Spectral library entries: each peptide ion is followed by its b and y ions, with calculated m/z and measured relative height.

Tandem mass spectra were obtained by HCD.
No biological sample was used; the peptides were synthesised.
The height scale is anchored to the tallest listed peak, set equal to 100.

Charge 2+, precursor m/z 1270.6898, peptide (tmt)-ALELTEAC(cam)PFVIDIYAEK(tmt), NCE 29
301.207 30 b(1)
376.276 58 y(1)
414.291 28 b(2)
505.318 22 y(2)
543.334 66 b(3)
576.355 39 y(3)
656.418 54 b(4)
739.419 47 y(4)
757.466 39 b(5)
852.503 52 y(5)
886.508 70 b(6)
957.545 82 b(7)
967.530 47 y(6)
1080.614 44 y(7)
1117.576 100 b(8)
1179.682 10 y(8)
1361.697 14 b(10)
1423.803 91 y(10)
1460.766 22 b(11)
1573.850 18 b(12)
1583.834 39 y(11)
1654.871 26 y(12)
1688.877 24 b(13)
1783.914 13 y(13)
1884.961 18 y(14)

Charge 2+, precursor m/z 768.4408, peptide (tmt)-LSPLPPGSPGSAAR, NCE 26
175.119 14 y(1)
246.156 2 y(2)
317.193 2 y(3)
343.254 67 b(1)
430.286 91 b(2)
448.733 21 y(10) 2+
527.339 1 b(3)
553.801 1 y(12) 2+
558.299 9 y(6)
597.317 7 y(13) 2+
640.423 96 b(4)
645.331 2 y(7)
702.353 3 y(8)
737.476 5 b(5)
799.406 14 y(9)
891.550 2 b(7)
896.458 100 y(10)
978.582 17 b(8)
1009.543 5 y(11)
1106.595 85 y(12)
1193.627 62 y(13)
1219.688 2 b(11)
1290.725 2 b(12)
1361.763 10 b(13)

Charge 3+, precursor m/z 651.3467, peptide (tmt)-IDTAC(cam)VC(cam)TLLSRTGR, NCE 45
175.119 55 y(1)
232.140 14 y(2)
288.664 2 y(5) 2+
333.188 20 y(3)
343.254 34 b(1)
401.748 4 y(7) 2+
452.272 4 y(8) 2+
458.281 80 b(2)
489.289 3 y(4)
559.329 84 b(3)
576.321 6 y(5)
581.822 3 y(10) 2+
630.366 100 b(4)
661.837 4 y(11) 2+
689.405 7 y(6)
697.356 4 y(12) 2+
747.879 8 y(13) 2+
790.397 68 b(5)
802.489 5 y(7)
889.465 19 b(6)
903.537 5 y(8)
1049.496 6 b(7)
1063.568 4 y(9)
1150.543 3 b(8)
1263.627 3 b(9)

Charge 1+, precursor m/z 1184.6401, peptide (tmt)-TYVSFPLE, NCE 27
331.218 6 b(1)
358.197 8 y(3)
494.281 16 b(2)
505.266 3 y(4)
593.350 42 b(3)
680.382 47 b(4)
827.450 100 b(5)
854.429 1 y(7)
924.503 4 b(6)
1037.587 16 b(7)

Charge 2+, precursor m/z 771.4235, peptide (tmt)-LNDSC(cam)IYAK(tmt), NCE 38
343.254 44 b(1)
376.276 68 y(1)
447.313 63 y(2)
457.297 21 b(2)
572.324 100 b(3)
610.376 60 y(3)
659.356 18 b(4)
819.387 59 b(5)
883.491 13 y(5)
932.471 38 b(6)
970.523 52 y(6)
1095.534 29 b(7)
1166.571 20 b(8)
1199.593 25 y(8)

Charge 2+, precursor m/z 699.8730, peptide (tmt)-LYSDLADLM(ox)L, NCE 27
132.102 2 y(1)
279.137 67 y(2)
343.254 2 b(1)
392.221 12 y(3)
506.318 4 b(2)
507.248 3 y(4)
593.350 3 b(3)
708.377 15 b(4)
821.461 19 b(5)
892.498 26 b(6)
1007.525 100 b(7)
1120.609 46 b(8)

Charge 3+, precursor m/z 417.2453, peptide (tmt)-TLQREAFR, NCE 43
175.119 100 y(1)
322.187 8 y(2)
331.218 42 b(1)
364.734 7 b(4) 2+
393.224 15 y(3)
403.717 2 y(6) 2+
429.256 3 b(5) 2+
444.302 15 b(2)
460.259 1 y(7) 2+
464.774 1 b(6) 2+
522.267 13 y(4)
538.309 2 b(7) 2+
572.361 7 b(3)

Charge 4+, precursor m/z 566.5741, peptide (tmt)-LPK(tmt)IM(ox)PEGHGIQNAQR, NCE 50
175.119 64 y(1)
303.178 9 y(2)
343.254 81 b(1)
374.215 12 y(3)
399.286 100 b(3) 2+
440.307 5 b(2)
455.828 56 b(4) 2+
462.244 4 y(8) 2+
488.258 20 y(4)
529.346 12 b(5) 2+
616.316 32 y(5)
642.393 2 b(7) 2+
670.904 5 b(8) 2+
729.400 15 y(6)
786.422 62 y(7)
797.565 4 b(3)
910.649 3 b(4)
923.481 6 y(8)
980.502 10 y(9)
1109.545 3 y(10)
1206.597 5 y(11)

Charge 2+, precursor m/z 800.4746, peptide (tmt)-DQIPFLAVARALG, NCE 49
189.123 3 y(2)
345.197 100 b(1)
416.262 4 y(4)
473.256 78 b(2)
487.299 5 y(5)
586.340 52 b(3)
657.404 4 y(7)
683.393 5 b(4)
770.488 3 y(8)
830.461 22 b(5)
917.557 2 y(9)
943.545 4 b(6)
1014.582 12 b(7)
1127.693 1 y(11)
1255.752 3 y(12)

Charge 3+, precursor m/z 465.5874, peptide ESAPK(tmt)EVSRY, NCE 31
182.081 2 y(1)
217.082 3 b(2)
338.182 1 y(2)
425.214 28 y(3)
505.795 29 y(6) 2+
524.283 20 y(4)
554.322 100 y(7) 2+
589.840 17 y(8) 2+
633.356 9 y(9) 2+
653.325 27 y(5)

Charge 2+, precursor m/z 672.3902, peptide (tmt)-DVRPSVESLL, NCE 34
132.102 12 y(1)
245.186 17 y(2)
345.197 100 b(1)
392.729 9 b(5) 2+
442.264 8 b(6) 2+
444.266 43 b(2)
506.785 84 b(7) 2+
550.301 97 b(8) 2+
600.367 12 b(3)
606.843 77 b(9) 2+
744.414 6 y(7)
883.520 3 b(6)
900.515 3 y(8)
999.583 68 y(9)
1012.562 11 b(7)
1099.594 14 b(8)

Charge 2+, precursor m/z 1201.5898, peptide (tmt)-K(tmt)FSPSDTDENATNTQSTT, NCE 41
120.066 3 y(1)
221.113 3 y(2)
587.428 83 b(1)
733.382 67 b(9) 2+
734.497 44 b(2)
790.404 100 b(10) 2+
821.529 50 b(3)
825.922 31 b(11) 2+
876.446 5 b(12) 2+
933.468 3 b(13) 2+
1005.613 5 b(5)
1120.640 36 b(6)
1336.715 17 b(8)
1579.800 5 b(10)

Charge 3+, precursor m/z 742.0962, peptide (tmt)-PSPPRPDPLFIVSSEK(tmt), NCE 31
376.276 10 y(1)
488.774 100 b(7) 2+
679.382 10 y(4)
723.919 5 b(11) 2+
773.453 5 b(12) 2+
778.451 10 y(5)
1248.740 35 y(9)